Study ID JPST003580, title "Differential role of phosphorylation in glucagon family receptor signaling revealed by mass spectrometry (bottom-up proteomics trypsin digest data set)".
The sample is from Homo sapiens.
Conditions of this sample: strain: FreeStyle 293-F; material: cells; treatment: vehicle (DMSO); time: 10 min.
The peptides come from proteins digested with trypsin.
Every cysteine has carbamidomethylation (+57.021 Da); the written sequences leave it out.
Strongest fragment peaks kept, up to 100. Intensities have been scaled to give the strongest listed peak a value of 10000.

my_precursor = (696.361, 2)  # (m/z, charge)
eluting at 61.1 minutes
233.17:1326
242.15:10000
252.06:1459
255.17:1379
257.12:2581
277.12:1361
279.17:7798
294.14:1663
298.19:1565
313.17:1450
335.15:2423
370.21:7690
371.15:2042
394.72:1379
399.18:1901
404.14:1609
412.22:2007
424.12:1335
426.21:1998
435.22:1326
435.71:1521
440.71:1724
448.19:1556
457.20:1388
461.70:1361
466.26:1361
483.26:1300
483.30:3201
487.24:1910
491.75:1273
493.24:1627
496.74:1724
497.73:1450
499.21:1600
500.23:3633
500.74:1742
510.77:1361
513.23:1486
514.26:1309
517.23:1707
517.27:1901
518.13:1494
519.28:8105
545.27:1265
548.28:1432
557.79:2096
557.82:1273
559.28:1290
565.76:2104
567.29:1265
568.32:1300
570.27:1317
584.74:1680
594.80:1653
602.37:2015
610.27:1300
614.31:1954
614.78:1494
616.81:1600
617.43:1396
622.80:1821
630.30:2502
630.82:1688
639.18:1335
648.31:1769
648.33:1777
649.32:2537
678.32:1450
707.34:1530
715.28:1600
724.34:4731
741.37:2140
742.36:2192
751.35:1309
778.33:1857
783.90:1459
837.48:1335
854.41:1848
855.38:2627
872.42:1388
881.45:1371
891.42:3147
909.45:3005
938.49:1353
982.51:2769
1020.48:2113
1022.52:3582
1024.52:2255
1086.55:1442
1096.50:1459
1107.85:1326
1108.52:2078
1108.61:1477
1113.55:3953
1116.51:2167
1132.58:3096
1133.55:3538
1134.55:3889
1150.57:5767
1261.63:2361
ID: LQQLFNHTMFI 99%
Modifications: none | Theoretical neutral mass: 1390.7067 Da | Share of listed intensity explained: 35% | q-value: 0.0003 | Observed mass: 1390.707 Da | Order not fixed by the main ion series: L1-Q2, L4-N6
Peak annotations: 242.15 [b2], 279.17 [y2], 370.21 [b3], 399.18 [int. FNH], 466.26 [b4-NH3], 491.75 [b8 2+], 493.24 [y4-H2O], 500.23 [int. FNHT], 548.28 [b9-H2O 2+], 630.30 [y5-H2O], 630.82 [b10 2+], 648.31 [y5], 881.45 [b7], 891.42 [y7-H2O], 982.51 [b8], 1022.52 [y8], 1113.55 [b9], 1132.58 [y9-H2O], 1133.55 [y9-NH3], 1134.55 [y9-NH3 13C], 1150.57 [y9], 1261.63 [y10-NH3]